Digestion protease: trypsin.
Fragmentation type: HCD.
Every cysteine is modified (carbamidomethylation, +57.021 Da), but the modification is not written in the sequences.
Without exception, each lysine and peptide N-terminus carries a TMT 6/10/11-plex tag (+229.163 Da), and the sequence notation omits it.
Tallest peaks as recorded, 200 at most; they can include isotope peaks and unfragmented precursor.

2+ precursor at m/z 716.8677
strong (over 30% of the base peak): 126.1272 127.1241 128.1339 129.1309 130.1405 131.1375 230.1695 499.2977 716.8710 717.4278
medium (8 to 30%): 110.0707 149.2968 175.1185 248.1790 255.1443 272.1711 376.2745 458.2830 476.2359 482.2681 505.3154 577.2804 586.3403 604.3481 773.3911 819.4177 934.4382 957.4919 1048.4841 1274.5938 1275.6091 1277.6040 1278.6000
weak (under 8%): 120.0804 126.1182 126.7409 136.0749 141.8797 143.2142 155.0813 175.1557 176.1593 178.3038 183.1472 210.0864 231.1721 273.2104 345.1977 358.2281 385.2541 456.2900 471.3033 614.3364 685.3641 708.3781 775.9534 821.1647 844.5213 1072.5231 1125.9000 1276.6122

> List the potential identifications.
* MDTLEDNIPR | very strong

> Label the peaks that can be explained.
126.12 = tag reporter; 126.13 = tag reporter; 127.12 = tag reporter; 128.13 = tag reporter; 129.13 = tag reporter; 130.14 = tag reporter; 131.14 = tag reporter; 175.12 = y1; 230.17 = cleaved tag; 231.17 = cleaved tag 13C; 255.14 = y2-NH3; 272.17 = y2; 385.25 = y3; 476.24 = b2; 482.27 = y4-NH3; 499.30 = y4; 577.28 = b3; 716.87 = prec(2+); 819.42 = b5; 934.44 = b6; 957.49 = y8; 1048.48 = b7; 1072.52 = y9

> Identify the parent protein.
Host cell factor 1 (HCFC1, P51610, Homo sapiens), residues 311 to 320; number of other genes with the same peptide: 1.

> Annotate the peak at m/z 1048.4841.
For m/z 1048.4841, the assignment is b7: the first 7 residues (MDTLEDN), charge 1+.

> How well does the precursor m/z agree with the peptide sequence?
Referenced to the computed m/z of 716.8688, the error is -1.6 ppm.

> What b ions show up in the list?
b2, b3, b5, b6 and b7.